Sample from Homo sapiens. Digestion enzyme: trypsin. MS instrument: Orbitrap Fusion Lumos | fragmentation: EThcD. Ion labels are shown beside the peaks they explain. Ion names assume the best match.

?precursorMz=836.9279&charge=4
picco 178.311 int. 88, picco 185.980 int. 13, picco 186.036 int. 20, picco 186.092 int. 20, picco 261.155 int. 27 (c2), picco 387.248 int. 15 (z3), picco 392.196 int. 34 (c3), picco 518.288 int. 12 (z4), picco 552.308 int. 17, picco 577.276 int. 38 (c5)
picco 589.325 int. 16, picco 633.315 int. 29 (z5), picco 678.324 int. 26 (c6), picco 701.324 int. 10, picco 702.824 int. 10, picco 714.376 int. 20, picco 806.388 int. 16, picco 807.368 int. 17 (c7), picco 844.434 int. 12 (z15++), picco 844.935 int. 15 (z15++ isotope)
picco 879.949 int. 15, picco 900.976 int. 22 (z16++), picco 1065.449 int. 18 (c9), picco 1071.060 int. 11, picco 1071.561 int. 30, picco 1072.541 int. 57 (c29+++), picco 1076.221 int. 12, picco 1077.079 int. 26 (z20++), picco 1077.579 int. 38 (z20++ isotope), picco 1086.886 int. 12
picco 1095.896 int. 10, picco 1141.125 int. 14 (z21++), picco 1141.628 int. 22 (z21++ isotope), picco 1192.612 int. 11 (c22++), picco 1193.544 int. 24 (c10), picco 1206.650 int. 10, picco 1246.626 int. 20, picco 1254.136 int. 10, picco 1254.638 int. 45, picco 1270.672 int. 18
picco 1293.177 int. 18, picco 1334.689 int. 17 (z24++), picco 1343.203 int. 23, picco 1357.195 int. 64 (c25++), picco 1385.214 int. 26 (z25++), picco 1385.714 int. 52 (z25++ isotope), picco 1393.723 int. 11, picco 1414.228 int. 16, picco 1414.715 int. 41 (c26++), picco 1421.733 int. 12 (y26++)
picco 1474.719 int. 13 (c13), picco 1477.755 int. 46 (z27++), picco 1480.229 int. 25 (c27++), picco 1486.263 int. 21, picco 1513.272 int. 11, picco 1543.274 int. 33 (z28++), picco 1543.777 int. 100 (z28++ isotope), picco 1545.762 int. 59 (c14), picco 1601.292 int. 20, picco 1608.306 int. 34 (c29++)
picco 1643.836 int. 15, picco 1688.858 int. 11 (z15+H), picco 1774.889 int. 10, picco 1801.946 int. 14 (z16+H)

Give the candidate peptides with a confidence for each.
KDMQGTEEEKAPLALFGHTLVASLEDMKQK (very high)